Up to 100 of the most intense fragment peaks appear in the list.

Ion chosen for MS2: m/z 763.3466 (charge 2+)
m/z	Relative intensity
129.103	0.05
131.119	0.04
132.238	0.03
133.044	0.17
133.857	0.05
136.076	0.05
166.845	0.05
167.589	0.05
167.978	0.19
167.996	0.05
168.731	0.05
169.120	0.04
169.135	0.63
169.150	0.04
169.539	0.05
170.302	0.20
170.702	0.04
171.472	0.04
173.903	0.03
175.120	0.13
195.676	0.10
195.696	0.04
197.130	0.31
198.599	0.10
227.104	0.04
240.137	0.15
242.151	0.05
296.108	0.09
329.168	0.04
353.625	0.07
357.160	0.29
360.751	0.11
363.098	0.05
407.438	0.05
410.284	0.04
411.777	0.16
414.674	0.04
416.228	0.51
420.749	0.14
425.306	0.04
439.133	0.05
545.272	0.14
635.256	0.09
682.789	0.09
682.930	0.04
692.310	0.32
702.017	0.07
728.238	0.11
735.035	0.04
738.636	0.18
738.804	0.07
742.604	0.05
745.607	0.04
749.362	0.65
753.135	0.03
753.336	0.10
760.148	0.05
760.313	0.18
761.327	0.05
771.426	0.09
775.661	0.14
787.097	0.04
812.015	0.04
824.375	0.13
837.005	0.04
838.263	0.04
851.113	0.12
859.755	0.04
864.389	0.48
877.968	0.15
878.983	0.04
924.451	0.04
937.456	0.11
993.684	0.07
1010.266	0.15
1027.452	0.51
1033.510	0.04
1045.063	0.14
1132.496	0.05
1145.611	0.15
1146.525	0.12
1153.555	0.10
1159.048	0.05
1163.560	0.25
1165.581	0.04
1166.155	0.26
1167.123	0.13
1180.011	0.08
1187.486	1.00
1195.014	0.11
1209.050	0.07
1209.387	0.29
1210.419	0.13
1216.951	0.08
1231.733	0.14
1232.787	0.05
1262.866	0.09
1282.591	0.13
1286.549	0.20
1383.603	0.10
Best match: AAPVC(cam)YDGFEPSGR
Posterior probability: 0.99
Precursor mass error: +7.8 ppm; Matched intensity: 38%; Cleavages seen: 9 of 13; Observed mass: 1524.679 Da; Residues the ladder does not order: G8-F9, P11-G13
Peak labels:
133.04  imm C(cam)
136.08  imm Y
175.12  y1
240.14  b3
357.16  internal PVC(cam)
416.23  y4
439.13  internal C(cam)YD
545.27  y5
635.26  internal PVC(cam)YD
692.31  y12++
749.36  y7
864.39  y8
1027.45  y9
1187.49  y10
1286.55  y11
1383.60  y12

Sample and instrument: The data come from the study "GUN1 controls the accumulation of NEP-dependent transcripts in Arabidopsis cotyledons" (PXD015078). The sample originates from Arabidopsis thaliana. Cleavage enzyme: trypsin. MS/MS acquired on Q Exactive.